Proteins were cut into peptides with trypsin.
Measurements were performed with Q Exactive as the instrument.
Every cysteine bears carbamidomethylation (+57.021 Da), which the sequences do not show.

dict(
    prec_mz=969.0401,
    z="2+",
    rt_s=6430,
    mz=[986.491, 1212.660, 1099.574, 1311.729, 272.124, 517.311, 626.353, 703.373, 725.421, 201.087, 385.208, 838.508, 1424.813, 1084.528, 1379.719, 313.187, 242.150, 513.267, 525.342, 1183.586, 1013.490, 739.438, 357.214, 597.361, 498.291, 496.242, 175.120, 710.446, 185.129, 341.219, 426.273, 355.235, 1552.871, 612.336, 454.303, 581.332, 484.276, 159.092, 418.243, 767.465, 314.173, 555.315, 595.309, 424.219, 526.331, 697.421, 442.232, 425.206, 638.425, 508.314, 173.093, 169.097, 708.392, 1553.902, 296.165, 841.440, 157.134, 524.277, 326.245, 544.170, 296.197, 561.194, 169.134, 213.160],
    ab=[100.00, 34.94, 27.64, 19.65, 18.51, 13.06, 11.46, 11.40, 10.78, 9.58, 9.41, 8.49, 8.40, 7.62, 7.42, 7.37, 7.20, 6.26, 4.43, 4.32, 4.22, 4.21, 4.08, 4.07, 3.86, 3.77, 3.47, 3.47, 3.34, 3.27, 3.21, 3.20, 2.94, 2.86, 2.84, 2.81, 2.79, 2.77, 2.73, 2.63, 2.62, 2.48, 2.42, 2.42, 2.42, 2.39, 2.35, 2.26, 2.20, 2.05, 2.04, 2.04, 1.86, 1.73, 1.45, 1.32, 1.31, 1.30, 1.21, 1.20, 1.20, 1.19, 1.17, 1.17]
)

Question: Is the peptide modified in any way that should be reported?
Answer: Modifications to report: none.

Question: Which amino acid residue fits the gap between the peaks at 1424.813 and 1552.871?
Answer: The gap comes to 128.058. The residue that fits is glutamine (Q), residue mass 128.059.

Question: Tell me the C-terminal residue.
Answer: Arginine, R.

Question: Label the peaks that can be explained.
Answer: 157.134 = internal-AL-CO; 169.097 = internal-PA; 173.093 = a2; 175.120 = y1; 185.129 = internal-AL; 201.087 = b2; 213.160 = internal-LV; 242.150 = internal-LQ; 272.124 = b3; 313.187 = internal-ALQ; 314.173 = internal-EAL; 326.245 = internal-LVL; 341.219 = internal-QLV; 355.235 = internal-LQL; 357.214 = a4; 385.208 = b4; 418.243 = y4; 426.273 = internal-ALQL; 442.232 = internal-EALQ; 454.303 = internal-LQLV; 496.242 = b5-NH3; 513.267 = b5; 517.311 = y5; 626.353 = b6; 697.421 = a7; 703.373 = y7; 708.392 = b7-NH3; 725.421 = b7; 838.508 = b8; 986.491 = y10; 1099.574 = y11; 1212.660 = y12; 1311.729 = y13; 1424.813 = y14; 1552.871 = y15

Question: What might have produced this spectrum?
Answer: AEALQLVLLPADADVATAR - 99%